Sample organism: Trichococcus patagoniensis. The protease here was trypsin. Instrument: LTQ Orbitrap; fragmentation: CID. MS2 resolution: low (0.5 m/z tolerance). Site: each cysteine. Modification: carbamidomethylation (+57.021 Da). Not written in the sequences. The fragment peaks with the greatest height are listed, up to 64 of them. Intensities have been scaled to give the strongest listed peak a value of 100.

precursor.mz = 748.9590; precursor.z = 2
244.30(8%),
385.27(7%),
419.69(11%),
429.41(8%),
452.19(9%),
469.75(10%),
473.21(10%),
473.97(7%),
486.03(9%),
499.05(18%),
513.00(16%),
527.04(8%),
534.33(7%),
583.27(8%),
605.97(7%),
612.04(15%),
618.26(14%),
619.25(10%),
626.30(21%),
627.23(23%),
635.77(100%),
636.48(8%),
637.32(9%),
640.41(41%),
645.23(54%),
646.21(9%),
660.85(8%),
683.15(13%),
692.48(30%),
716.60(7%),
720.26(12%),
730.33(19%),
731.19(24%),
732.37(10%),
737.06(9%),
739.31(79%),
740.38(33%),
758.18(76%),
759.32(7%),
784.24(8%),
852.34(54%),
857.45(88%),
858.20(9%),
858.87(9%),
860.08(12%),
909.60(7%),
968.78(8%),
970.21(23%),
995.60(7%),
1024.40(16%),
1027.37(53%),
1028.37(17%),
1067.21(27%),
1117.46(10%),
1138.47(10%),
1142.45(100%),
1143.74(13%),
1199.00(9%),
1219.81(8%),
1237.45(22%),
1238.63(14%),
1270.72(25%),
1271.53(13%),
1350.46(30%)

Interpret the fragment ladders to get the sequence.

Converting the precursor at m/z 748.9590 (2+) to neutral mass gives 1495.903 Da.

y series, reading in from the C-terminus, initial value water plus a proton (19.018):
y ion 473.21: +454.19 = unidentified residues
y ion 645.23: +172.02 = a mass that would fit A + T, or D + G
y ion 758.18: +112.95 = L/I
y ion 857.45: +99.27 = V
y ion 970.21: +112.76 = L/I
y ion 1027.37: +57.16 = G
y ion 1142.45: +115.08 = D
y ion 1270.72: +128.27 = K/Q
From the final y ion to the whole peptide (MH+): 226.19 = a mass that would fit E + P, or L/I + L/I

b ladder from the N-terminus, baseline proton = 1.007:
b ion 527.04: +526.03 = unidentified residues
b ion 640.41: +113.37 = L/I
b ion 739.31: +98.90 = V
b ion 852.34: +113.03 = L/I
b ion 909.60: +57.26 = G
b ion 1024.40: +114.80 = D
b ion 1138.47: +114.07 = N
b ion 1237.45: +98.98 = V
b ion 1350.46: +113.01 = L/I
What is left from the last b ion to MH+ less water: 128.44 = K/Q

Together the steps give [226.19 Da](K/Q)DGLVLGDNVL(K/Q), with each open stretch written as its mass. L is written for L/I.

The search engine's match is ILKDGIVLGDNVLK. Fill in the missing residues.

IL accounts for the 226.19 gap (calc. 226.168).
Peptide mass: 1495.897 Da (calculated).

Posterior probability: 0.99
Peak annotations:
473.21: y4
645.23: y6
758.18: y7
857.45: y8
429.41: y8(2+)
970.21: y9
1027.37: y10
1142.45: y11
1270.72: y12
635.77: y12(2+)
692.48: y13(2+)
527.04: b5
640.41: b6
739.31: b7
852.34: b8
909.60: b9
1024.40: b10
1138.47: b11
1237.45: b12
1350.46: b13
452.19: b4-H2O
499.05: a5
646.21: y6 13C
740.38: b7 13C
759.32: y7 13C
1028.37: y10 13C
1238.63: b12 13C
1271.53: y12 13C